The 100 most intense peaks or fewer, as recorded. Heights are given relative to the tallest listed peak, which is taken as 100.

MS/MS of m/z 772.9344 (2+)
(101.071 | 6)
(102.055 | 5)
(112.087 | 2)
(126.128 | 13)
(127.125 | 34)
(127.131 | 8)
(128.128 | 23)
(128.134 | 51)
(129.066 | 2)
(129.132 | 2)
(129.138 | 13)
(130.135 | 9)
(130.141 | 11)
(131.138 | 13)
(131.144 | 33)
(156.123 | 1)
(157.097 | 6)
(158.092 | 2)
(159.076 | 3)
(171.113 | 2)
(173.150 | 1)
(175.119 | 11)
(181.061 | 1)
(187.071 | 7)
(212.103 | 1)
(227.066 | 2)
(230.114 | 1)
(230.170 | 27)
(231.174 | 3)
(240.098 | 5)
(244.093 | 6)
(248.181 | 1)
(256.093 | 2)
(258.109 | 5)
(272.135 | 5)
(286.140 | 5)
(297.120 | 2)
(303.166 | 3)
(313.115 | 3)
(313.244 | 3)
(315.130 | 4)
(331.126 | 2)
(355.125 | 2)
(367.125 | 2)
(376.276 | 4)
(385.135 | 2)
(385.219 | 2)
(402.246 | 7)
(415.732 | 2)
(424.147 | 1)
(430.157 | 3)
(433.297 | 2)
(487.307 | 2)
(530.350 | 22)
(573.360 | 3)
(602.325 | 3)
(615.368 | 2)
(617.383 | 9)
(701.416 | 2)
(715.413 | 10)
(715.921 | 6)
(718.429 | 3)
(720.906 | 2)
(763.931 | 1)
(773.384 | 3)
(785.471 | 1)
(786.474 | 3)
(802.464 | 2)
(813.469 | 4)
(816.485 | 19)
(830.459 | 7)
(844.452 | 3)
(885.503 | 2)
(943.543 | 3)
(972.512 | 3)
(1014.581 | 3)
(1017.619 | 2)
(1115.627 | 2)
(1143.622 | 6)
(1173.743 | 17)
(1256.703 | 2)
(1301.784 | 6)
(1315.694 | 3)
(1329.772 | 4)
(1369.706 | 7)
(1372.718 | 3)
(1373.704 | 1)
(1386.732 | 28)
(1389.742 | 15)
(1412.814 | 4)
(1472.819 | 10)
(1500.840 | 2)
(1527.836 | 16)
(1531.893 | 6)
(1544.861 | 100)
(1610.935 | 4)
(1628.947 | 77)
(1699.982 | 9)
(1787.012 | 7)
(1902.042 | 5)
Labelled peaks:
175.119 y1 +R
402.246 y3 +IN
602.325 y5 +AE
715.413 y6 +I
844.452 y7 +E
972.512 y8 +Q
1329.772 y9 +K(+229.16)
573.360 b3 +NTK(+229.16)
701.416 b4 +Q
830.459 b5 +E
415.732 b5^2
943.543 b6 +I
1014.581 b7 +A
1143.622 b8 +E
1256.703 b9 +I
158.092 y1-NH3
272.135 y2-NH3
385.219 y3-NH3
1412.814 y10-H2O
802.464 a5
1115.627 a8
763.931 precursor-H2O^2
1544.861 precursor
101.071 Imm-Q
102.055 Imm-E
112.087 Imm-R-NH3
230.170 tag ion
126.128 tag reporter
127.125 tag reporter
127.131 tag reporter
128.128 tag reporter
128.134 tag reporter
129.132 tag reporter
129.138 tag reporter
130.135 tag reporter
130.141 tag reporter
131.138 tag reporter
131.144 tag reporter
231.174 tag ion isotope
Best match: NTK(+229.16)QEIAEINR
Est. probability: 90%
Molecular formula: C62[13C]4H114N19[15N]O22
Monoisotopic mass: 1543.8521 Da
Mass error: +1.4 ppm
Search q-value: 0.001
Stretches of unproven order: N1-T2

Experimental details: The sample was prepared from Homo sapiens. The sample was digested using trypsin. Acquisition was done on Q Exactive HF-X. Processing: isotope clusters collapsed and converted to charge 1; other peaks left as measured.